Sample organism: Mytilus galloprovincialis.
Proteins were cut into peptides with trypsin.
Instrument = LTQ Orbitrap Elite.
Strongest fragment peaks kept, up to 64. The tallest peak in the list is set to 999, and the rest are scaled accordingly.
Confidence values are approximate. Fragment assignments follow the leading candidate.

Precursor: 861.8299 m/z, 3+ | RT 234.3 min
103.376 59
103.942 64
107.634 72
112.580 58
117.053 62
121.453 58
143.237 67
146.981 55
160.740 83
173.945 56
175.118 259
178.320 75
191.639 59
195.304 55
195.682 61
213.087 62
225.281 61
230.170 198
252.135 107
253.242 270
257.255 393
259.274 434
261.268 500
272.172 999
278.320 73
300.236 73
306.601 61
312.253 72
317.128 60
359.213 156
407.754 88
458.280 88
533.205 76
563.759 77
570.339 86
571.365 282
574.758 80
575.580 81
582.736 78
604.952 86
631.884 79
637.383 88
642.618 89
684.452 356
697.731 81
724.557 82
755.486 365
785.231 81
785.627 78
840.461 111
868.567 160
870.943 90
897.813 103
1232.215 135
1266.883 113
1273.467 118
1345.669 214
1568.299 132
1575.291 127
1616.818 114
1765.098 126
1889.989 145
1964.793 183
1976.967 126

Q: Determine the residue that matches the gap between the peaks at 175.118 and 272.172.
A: The spacing of 97.054 matches proline (P), whose residue mass is 97.053.

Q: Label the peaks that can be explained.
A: y1 +R = 175.118, y2 +P = 272.172, b1 +(tmt)-E = 359.213, b2 +V = 458.280, b3 +L = 571.365, b4 +L = 684.452, b5 +A = 755.486, b6 +L = 868.567, whole tag = 230.170

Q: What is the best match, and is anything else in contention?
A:
  (tmt)-EVLLALVSLLSENK(tmt)DNDPR (0.99)

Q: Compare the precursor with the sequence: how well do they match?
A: The theoretical m/z is 861.8301, which gives an error of -0.2 ppm.

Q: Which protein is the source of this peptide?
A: Carboxypeptidase E (MGAL_10B082010, A0A8B6EQP5), residues 102 to 120.

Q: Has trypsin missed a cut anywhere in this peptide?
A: Number missed: 1, directly after K14.